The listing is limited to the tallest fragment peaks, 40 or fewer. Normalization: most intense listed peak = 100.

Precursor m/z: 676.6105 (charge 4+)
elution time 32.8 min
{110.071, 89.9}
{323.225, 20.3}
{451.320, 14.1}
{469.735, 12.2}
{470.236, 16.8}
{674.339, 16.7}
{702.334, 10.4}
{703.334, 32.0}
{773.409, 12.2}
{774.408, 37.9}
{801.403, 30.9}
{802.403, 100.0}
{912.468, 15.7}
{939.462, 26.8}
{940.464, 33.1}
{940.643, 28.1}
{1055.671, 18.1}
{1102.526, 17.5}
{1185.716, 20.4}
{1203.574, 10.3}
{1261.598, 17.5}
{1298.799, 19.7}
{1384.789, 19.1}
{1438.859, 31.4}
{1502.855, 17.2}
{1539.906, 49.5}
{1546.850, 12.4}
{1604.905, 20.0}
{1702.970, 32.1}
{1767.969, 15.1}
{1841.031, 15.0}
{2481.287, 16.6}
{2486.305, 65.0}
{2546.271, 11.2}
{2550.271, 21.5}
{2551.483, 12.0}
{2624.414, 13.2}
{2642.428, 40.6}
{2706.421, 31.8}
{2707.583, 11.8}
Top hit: RGQTC(+57.02)VVHYTGM(+15.99)LEDGK(+304.21)K(+304.21)
Probability correct: 0.90
PTMs: carbamidomethylation on C5, oxidation on M12, a TMTpro tag on K17 and a TMTpro tag on K18; Molecular formula: C103[13C]14H193N29[15N]4O35S2; Calculated mass: 2702.4129 Da; Mass error: -0.0 ppm; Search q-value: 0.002; From protein: Peptidyl-prolyl cis-trans isomerase FKBP1A (Fkbp1a, Q62658); Residues: 19-36; Organism: Rattus norvegicus; Precursor neutral mass: 2702.413 Da; Order not shown by the fragments: R1-V6, Y9-E14, G16-K17
Matched peaks:
{110.071, 89.9} <imm. H>
{323.225, 20.3} <?>
{451.320, 14.1} <y1>
{469.735, 12.2} <b8^2+>
{470.236, 16.8} <?>
{674.339, 16.7} <a6>
{702.334, 10.4} <b6>
{703.334, 32.0} <?>
{773.409, 12.2} <a7>
{774.408, 37.9} <?>
{801.403, 30.9} <b7>
{802.403, 100.0} <?>
{912.468, 15.7} <?>
{939.462, 26.8} <?>
{940.464, 33.1} <?>
{940.643, 28.1} <y3>
{1055.671, 18.1} <y4>
{1102.526, 17.5} <?>
{1185.716, 20.4} <?>
{1203.574, 10.3} <?>
{1261.598, 17.5} <?>
{1298.799, 19.7} <?>
{1384.789, 19.1} <?>
{1438.859, 31.4} <?>
{1502.855, 17.2} <?>
{1539.906, 49.5} <?>
{1546.850, 12.4} <?>
{1604.905, 20.0} <?>
{1702.970, 32.1} <?>
{1767.969, 15.1} <?>
{1841.031, 15.0} <?>
{2481.287, 16.6} <?>
{2486.305, 65.0} <?>
{2546.271, 11.2} <?>
{2550.271, 21.5} <?>
{2551.483, 12.0} <?>
{2624.414, 13.2} <?>
{2642.428, 40.6} <?>
{2706.421, 31.8} <?>
{2707.583, 11.8} <?>

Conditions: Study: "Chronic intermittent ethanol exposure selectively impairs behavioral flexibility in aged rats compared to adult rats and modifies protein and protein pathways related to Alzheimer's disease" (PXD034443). Derived from Rattus norvegicus. Conditions of this sample: material: hippocampus; time: young adult (8 weeks old at start); tmt mix: ethanol gavage and water gavage rats; fraction: 23. For digestion, trypsin was used. The instrument used was Q Exactive HF.